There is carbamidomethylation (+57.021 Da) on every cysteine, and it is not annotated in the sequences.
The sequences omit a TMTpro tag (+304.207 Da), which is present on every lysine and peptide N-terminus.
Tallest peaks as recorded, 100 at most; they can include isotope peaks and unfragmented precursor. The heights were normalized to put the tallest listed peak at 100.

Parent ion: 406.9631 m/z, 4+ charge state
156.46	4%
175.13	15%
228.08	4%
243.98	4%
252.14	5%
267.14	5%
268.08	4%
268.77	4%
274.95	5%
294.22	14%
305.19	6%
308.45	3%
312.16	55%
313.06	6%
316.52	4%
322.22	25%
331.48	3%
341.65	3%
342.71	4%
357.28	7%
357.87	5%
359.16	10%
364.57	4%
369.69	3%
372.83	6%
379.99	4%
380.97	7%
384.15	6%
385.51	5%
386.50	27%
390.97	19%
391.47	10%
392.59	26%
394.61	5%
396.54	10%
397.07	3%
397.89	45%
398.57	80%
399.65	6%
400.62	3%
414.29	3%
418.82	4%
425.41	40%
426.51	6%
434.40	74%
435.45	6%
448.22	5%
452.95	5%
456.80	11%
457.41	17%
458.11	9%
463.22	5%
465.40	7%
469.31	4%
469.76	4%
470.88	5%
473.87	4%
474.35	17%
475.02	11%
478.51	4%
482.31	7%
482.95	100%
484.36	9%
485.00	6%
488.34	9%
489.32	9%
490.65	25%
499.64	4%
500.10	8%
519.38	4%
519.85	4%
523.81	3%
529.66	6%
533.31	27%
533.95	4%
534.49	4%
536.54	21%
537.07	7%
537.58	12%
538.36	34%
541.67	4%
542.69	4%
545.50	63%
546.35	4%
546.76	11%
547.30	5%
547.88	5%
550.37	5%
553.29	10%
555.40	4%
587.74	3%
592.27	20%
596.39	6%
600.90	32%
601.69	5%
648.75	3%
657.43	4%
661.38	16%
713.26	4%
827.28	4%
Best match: EVQHNCQLHR (prob. 99%)
Modified residues: only the fixed ones | Precursor mass error: +0.5 ppm | Protein: PTB domain-containing engulfment adapter protein 1 (Gulp1, Q8K2A1) | Protein positions: 88-97
Annotation:
175.13,y1
294.22,y2-H2O
312.16,y2
397.89,y9(3+)
425.41,y3
426.51,y3 M+1
434.40,b1
435.45,b1 M+1
456.80,b5(2+)
482.95,y7(2+)
484.36,b9(3+)
533.31,b2
546.76,y8(2+)
553.29,y4
592.27,b7-NH3(2+) or b7-H2O(2+)
600.90,b7(2+)
661.38,b3

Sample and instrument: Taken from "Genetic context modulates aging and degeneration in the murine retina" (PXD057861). Sampled organism(s): Mus musculus. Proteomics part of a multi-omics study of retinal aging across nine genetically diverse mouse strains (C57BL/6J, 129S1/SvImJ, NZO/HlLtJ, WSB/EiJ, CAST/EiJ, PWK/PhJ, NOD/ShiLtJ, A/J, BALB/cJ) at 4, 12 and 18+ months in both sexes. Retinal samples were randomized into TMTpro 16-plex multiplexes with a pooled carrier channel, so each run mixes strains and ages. Conditions of this sample: material: retina; mixed conditions: nine mouse strains at 4, 12 and 18 months, both sexes, plus pooled carrier channel. The digesting enzyme was trypsin. Note that the data were acquired on Orbitrap Eclipse with CID fragmentation. Expect fragment mass errors of up to 0.5 m/z.